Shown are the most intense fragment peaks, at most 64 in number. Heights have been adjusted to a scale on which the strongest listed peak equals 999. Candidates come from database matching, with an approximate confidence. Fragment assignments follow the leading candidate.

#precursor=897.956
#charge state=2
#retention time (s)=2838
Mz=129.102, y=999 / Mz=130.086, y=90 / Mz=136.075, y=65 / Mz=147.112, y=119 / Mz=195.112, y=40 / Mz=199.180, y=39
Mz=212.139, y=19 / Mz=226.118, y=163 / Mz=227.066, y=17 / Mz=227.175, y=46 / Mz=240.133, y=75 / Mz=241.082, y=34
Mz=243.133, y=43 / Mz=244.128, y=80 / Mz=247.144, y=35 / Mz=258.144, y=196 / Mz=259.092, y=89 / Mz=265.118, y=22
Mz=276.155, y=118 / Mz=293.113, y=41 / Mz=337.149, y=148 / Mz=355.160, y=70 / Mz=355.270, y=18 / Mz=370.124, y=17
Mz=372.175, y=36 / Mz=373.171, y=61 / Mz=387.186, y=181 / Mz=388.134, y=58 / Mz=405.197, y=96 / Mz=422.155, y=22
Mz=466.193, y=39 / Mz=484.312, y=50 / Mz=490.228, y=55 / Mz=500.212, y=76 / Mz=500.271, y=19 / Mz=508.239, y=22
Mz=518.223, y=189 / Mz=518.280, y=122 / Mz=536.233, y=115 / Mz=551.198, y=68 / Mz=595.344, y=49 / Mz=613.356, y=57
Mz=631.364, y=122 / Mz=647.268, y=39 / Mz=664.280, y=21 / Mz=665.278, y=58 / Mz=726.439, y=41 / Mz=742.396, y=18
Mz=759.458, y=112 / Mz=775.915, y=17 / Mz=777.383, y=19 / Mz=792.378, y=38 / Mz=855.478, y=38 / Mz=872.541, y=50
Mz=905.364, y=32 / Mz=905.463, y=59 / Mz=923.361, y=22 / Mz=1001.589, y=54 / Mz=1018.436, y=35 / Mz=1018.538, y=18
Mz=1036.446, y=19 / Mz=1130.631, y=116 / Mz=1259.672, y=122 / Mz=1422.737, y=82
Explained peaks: 147.112 [y(1)], 276.155 [y(2)], 405.197 [y(3)], 518.280 [y(4)], 631.364 [y(5)], 759.458 [y(6)], 872.541 [y(7)], 1001.589 [y(8)], 1130.631 [y(9)], 1259.672 [y(10)], 1422.737 [y(11)], 775.915 [y(12)(2+)], 373.171 [b(3)], 536.233 [b(4)], 665.278 [b(5)], 923.361 [b(7)], 1036.446 [b(8)], 129.102 [y(1)-H2O], 130.086 [y(1)-NH3], 258.144 [y(2)-H2O], 387.186 [y(3)-H2O], 500.271 [y(4)-H2O], 613.356 [y(5)-H2O], 227.066 [b(2)-H2O], 355.160 [b(3)-H2O], 518.223 [b(4)-H2O], 647.268 [b(5)-H2O], 1018.436 [b(8)-H2O], 508.239 [a(4)], 199.180 [internal LL-CO], 227.175 [internal LL], 241.082 [internal EE-H2O], 243.133 [internal EI], 244.128 [internal DK], 259.092 [internal EE], 265.118 [internal YE-CO], 293.113 [internal YE], 355.270 [internal IKL], 370.124 [internal EEE-H2O], 372.175 [internal EEI], 388.134 [internal EEE], 422.155 [internal YEE], 484.312 [internal EIKL], 551.198 [internal YEEE], 136.075 [imm(Y)]
Proposed sequence: EDKYEEEIKLLEEK
Conf.: 99%
Formula: C79H127N17O30 | Calculated monoisotopic mass: 1793.8935 Da | Share of listed intensity explained: 80% | Bonds covered: 12 of 13 | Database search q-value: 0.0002 | From protein: Tropomyosin beta chain (Tpm2, P58774) | Position in protein: 218-231 | Protein's organism: Mus musculus | Precursor neutral mass: 1793.897 Da | Stretches of unproven order: E1-D2

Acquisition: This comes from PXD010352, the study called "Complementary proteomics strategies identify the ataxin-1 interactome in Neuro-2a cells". Organism(s): Mus musculus. Conditions of this sample: strain: Neuro-2a; material: cell lysate pulldown; genotype: GFP-ataxin-1[85Q] expression; treatment: arsenite; dose: 300 uM; time: 1 h arsenite after 24 h transfection; extract: GFP-trap pulldown. Cleaved with trypsin. The instrument in this experiment was Q Exactive.